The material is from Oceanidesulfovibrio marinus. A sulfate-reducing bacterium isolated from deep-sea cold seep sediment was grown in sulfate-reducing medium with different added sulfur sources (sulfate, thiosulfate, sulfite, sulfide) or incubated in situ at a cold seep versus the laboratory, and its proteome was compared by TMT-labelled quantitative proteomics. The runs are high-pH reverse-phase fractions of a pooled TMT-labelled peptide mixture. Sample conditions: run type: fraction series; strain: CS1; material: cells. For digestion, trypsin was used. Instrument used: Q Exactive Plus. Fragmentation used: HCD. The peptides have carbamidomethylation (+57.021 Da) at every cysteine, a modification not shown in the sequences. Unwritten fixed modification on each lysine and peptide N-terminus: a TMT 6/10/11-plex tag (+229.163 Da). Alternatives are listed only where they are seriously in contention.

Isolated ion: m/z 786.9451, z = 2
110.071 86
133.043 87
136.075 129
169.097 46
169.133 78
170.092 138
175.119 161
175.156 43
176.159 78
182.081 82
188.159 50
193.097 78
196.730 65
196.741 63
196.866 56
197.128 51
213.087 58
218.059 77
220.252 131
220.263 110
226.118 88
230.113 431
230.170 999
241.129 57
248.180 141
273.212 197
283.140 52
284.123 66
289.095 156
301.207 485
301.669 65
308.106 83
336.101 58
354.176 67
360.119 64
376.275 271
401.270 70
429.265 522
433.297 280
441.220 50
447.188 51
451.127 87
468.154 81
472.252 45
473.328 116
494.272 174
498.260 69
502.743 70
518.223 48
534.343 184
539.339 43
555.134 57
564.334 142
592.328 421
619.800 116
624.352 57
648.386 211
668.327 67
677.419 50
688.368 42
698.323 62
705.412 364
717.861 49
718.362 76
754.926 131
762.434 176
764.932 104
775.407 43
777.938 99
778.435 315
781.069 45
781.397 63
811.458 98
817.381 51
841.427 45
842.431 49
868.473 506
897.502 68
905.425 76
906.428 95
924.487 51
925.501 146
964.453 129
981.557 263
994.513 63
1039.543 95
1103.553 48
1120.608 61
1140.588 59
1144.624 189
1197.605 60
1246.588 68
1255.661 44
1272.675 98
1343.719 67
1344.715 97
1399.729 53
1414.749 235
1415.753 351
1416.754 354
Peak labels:
y1	376.275
y2	433.297
y3	534.343
y4	648.386
y5	811.458
y6	868.473
y7	981.557
y8	1144.624
y9	1272.675
b1	301.207
b2	429.265
b3	592.328
b4	705.412
b5	762.434
b6	925.501
b7	1039.543
b8	1140.588
b9	1197.605
y9-NH3	1255.661
a1	273.212
a2	401.270
a3	564.334
a4	677.419
a6	897.502
prec-H2O²⁺	777.938
prec-NH3²⁺	778.435
imm Y	136.075
whole tag	230.170
Possible sequences:
1. AQYLGYNTGK (very strong, 99%)
Modified residues: only the fixed ones
Elemental formula: C66[13C]8H115N15[15N]2O20
Calculated monoisotopic mass: 1571.8713 Da
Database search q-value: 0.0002
Precursor neutral mass: 1571.876 Da
Order taken from the database: none